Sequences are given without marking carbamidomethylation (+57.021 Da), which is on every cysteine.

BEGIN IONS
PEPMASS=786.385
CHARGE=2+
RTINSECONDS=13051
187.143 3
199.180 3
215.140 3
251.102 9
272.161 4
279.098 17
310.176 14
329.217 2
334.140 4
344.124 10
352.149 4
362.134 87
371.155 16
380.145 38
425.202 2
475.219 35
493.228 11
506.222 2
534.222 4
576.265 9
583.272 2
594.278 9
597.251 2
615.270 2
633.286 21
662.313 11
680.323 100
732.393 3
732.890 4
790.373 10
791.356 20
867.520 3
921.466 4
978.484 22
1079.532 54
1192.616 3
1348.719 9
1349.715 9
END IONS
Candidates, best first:
#1 (+27.99)-SYTITGLQPGTDYK, strong, 85%
Share of listed intensity explained: 90%
Bonds covered: 9 of 13
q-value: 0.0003
From protein: Fibronectin (FN1, P02751)
Residues: 1958-1971
Species: Homo sapiens
Observed mass: 1570.755 Da
Order not shown by the fragments: S1-Y2, L7-Q8, G10-T11, Y13-K14
Assignments:
mz,ion
187.14,internal-TI-CO
215.14,internal-TI
251.10,a2
272.16,internal-ITG
279.10,b2
310.18,y2
352.15,a3
362.13,b3-H2O
371.16,internal-PGTD
380.15,b3
425.20,y3
475.22,b4-H2O
493.23,b4
534.22,internal-PGTDY
576.27,b5-H2O
583.27,y5
594.28,b5
633.29,b6-H2O
662.31,y6-H2O
680.32,y6
790.37,y7-H2O
791.36,y7-NH3
921.47,y8
978.48,y9
1079.53,y10
1192.62,y11

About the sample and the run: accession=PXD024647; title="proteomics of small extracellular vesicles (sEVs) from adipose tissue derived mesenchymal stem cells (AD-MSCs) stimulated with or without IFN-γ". Sample: Homo sapiens. Proteins were digested with trypsin. MS used: Q Exactive HF.